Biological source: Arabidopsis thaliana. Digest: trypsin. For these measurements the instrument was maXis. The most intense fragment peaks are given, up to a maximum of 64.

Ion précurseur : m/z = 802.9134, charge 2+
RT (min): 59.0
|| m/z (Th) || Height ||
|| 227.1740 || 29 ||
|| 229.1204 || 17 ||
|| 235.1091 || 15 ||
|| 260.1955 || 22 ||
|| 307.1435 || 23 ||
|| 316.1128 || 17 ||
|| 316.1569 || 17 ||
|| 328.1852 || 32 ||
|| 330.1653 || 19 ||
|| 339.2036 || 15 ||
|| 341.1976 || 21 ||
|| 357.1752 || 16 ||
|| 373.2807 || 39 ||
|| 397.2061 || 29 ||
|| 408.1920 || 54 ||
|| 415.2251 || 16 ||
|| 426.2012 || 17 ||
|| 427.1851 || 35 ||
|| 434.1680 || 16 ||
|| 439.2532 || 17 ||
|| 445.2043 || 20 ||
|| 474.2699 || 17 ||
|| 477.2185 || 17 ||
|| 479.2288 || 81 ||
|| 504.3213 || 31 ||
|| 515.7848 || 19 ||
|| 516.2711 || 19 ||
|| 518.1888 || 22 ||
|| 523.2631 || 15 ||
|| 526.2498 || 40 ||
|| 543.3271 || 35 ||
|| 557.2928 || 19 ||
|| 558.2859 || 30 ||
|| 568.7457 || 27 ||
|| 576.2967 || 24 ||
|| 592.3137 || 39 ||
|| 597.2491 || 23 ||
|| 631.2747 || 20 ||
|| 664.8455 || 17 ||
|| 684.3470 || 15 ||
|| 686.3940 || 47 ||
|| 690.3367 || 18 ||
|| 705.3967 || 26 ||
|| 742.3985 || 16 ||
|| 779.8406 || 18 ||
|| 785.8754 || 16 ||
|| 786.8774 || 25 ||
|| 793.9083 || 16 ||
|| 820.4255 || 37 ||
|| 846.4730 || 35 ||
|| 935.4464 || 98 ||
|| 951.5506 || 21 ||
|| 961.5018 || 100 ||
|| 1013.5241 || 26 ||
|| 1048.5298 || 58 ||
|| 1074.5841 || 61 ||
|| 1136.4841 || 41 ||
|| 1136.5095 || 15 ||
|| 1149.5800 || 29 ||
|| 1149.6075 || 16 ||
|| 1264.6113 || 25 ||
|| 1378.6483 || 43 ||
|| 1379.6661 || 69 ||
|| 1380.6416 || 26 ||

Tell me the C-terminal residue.
That is lysine (K).

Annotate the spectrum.
ion	m/z
y2	307.1435
y3	408.1920
y4	479.2288
y5	592.3137
y6	705.3967
y7	820.4255
y8	935.4464
y9	1048.5298
y10	1149.5800
y11	1264.6113
y12	1378.6483
b2	227.1740
b5	557.2928
b9	1013.5241
precursor-18^2	793.9083
DTL internal	330.1653

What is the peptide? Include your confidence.
LINDTLDDLIATC[+57.0215]K
Match confidence: 99%

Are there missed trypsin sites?
No, none.